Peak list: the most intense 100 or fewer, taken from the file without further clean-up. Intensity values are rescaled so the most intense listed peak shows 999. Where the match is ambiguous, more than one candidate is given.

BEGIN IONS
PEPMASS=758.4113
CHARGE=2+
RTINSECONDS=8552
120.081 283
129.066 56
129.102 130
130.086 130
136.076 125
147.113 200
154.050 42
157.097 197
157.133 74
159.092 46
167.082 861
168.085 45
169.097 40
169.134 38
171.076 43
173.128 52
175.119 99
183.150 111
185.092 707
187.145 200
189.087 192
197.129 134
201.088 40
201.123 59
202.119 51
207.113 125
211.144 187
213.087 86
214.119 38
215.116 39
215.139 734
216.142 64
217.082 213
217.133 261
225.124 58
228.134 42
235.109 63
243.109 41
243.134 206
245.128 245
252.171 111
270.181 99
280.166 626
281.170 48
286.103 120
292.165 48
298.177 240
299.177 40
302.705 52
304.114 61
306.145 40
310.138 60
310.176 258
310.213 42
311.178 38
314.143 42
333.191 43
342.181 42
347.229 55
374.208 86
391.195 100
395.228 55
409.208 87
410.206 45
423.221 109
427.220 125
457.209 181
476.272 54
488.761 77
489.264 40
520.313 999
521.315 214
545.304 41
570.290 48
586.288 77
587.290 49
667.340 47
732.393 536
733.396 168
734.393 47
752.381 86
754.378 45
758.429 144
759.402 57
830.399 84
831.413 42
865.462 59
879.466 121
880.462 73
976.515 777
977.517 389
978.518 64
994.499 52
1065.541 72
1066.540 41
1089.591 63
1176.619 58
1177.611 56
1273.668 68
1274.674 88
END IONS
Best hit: EIPSLPFPDPLYK 0.99
Error: +3.9 ppm | Explained intensity: 55% | Bonds covered: 9 of 12 | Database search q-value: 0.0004 | Precursor neutral mass: 1514.808 Da
Explained peaks: immonium F at 120.081, y_1-H2O at 129.102, y_1-NH3 at 130.086, immonium Y at 136.076, y_1 at 147.113, a_2 at 215.139, a_2 isotope at 216.142, b_2-H2O at 225.124, b_2 at 243.134, int IPS-H2O at 280.166, int IPS-H2O isotope at 281.170, y_2-H2O at 292.165, int IPS at 298.177, int IPS isotope at 299.177, int PDP at 310.138, y_2 at 310.176, y_2 isotope at 311.178, int PFP at 342.181, int PLY at 374.208, int PSLP at 395.228, b_4-H2O at 409.208, int PDPL at 423.221, b_4 at 427.220, int PFPD at 457.209, y_8++ at 488.761, y_8++ isotope at 489.264, y_4 at 520.313, y_4 isotope at 521.315, y_9++ at 545.304, int PDPLY at 586.288, int PDPLY isotope at 587.290, y_6 at 732.393, y_6 isotope at 733.396, y_6 2nd isotope at 734.393, y_7 at 879.466, y_7 isotope at 880.462, y_8 at 976.515, y_8 isotope at 977.517, y_8 2nd isotope at 978.518, y_9 at 1089.591, y_10 at 1176.619

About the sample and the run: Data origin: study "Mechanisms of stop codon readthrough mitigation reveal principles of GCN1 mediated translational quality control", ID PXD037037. The study covers Caenorhabditis elegans and Homo sapiens. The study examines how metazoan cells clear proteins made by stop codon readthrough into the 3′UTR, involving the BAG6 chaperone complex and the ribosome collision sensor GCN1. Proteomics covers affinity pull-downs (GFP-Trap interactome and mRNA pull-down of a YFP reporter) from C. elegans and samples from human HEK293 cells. Proteolysis: trypsin. How were the spectra acquired? On Q Exactive HF, using HCD.